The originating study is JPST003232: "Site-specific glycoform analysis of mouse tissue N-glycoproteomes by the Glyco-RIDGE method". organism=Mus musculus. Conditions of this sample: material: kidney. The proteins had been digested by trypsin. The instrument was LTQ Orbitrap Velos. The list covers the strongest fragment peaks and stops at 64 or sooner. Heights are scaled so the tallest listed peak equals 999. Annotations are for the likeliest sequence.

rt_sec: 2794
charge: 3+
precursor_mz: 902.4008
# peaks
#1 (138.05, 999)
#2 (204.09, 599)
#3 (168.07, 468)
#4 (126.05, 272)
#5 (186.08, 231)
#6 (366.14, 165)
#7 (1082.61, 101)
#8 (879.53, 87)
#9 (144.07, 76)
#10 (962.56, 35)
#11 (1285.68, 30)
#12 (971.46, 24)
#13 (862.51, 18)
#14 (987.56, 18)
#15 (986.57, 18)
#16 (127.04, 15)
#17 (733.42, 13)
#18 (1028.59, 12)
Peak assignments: none
Candidate: unassigned
Observed mass: 2704.181 Da